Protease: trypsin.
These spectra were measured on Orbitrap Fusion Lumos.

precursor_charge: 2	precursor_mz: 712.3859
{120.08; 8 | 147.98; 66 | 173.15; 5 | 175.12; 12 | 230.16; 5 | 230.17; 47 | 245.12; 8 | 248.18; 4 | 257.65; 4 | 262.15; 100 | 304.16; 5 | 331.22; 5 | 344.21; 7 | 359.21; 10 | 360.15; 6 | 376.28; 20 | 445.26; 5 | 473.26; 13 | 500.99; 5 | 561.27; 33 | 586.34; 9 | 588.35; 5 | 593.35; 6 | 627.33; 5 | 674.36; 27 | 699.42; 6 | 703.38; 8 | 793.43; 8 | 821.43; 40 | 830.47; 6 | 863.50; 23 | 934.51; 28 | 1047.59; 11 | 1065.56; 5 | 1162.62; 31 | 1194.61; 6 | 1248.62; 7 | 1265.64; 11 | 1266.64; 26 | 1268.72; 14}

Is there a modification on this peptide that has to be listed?
Yes, it bears a TMT 6/10/11-plex tag on the N-terminus.

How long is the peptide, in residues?
10 amino acid residues.

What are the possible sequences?
* (tmt)-ESDLFLLDSR [99%]

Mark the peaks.
120.08: immonium F
175.12: y1
230.17: intact tag
245.12: y2-NH3
262.15: y2
331.22: a1
359.21: b1
360.15: y3-NH3
561.27: b3
674.36: b4
703.38: precursor-H2O++
793.43: a5
821.43: b5
863.50: y7
934.51: b6
1047.59: b7
1065.56: y9
1162.62: b8

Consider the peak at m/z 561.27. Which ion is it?
The annotation at m/z 561.27 is b3, which stands for the first 3 residues (ESD), charge 1+.

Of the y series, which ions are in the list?
y1, y2, y7 and y9.

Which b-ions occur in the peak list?
b1, b3, b4, b5, b6, b7 and b8.